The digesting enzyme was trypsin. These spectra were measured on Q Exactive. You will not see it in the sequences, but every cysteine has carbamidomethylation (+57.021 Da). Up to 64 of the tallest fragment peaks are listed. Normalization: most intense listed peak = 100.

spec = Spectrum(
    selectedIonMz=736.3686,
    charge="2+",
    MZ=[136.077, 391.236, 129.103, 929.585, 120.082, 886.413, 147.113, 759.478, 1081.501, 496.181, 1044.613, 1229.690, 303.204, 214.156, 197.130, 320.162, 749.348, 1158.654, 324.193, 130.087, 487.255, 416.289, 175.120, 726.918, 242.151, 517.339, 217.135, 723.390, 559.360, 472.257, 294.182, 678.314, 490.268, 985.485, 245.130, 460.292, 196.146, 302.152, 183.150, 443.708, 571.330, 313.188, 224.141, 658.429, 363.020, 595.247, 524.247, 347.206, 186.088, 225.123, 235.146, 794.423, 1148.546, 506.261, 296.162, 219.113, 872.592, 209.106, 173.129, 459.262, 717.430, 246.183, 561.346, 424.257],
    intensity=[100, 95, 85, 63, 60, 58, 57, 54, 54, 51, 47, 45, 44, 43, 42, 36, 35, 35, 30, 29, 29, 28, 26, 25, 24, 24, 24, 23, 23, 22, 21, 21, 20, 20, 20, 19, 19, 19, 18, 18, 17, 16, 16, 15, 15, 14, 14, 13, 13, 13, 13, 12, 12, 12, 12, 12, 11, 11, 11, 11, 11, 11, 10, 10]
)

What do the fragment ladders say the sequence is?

The 2+ precursor at m/z 736.3686 corresponds to a neutral mass of 1470.723 Da.

The y series is read from the C-terminus and starts from water plus a proton (19.018):
y1 147.113: +128.095 = K
y2 294.182: +147.069 = F
y3 391.236: +97.054 = P
y4 506.261: +115.025 = D
y6 678.314: +172.053 = a gap that may be D + G (this step gives no order)
y7 749.348: +71.034 = A
y8 886.413: +137.065 = H
y9 985.485: +99.072 = V
y10 1148.546: +163.061 = Y
Mass difference, last y ion to MH+: 323.18 = residues left unassigned

b-ion series, N-terminus onward, starting at 1.007 (a proton):
b(n) 225.123: +224.116 = residues left unassigned
b(n) 324.193: +99.070 = V
b(n) 487.255: +163.062 = Y
b(n) 723.390: +236.135 = a gap that may be H + V (this step gives no order)
b(n) 794.423: +71.033 = A
b(n) 1081.501: +287.078 = residues left unassigned
Delta (MH+ - H2O - last b): 372.22 = residues left unassigned

Together the steps give [gap 224.116]VYVHA[gap 172.053]DPFK, with each open stretch written as its mass.

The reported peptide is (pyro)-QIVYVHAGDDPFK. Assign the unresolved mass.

The gap of 224.116 is (pyro)-QI, calculated 224.116.
The gap of 172.053 is GD, calculated 172.048.
Whole peptide: calculated 1470.714 Da, measured 1470.723.

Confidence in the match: near certain
Assignments:
| m/z | ion |
|---|---|
| 120.082 | immonium F |
| 129.103 | y1-H2O |
| 130.087 | y1-NH3 |
| 136.077 | immonium Y |
| 147.113 | y1 |
| 197.130 | a2 |
| 209.106 | HA internal |
| 217.135 | PF-CO internal |
| 225.123 | b2 |
| 245.130 | PF internal |
| 294.182 | y2 |
| 324.193 | b3 |
| 391.236 | y3 |
| 443.708 | y8++ |
| 459.262 | a4 |
| 487.255 | b4 |
| 506.261 | y4 |
| 678.314 | y6 |
| 723.390 | b6 |
| 749.348 | y7 |
| 794.423 | b7 |
| 886.413 | y8 |
| 985.485 | y9 |
| 1081.501 | b10 |
| 1148.546 | y10 |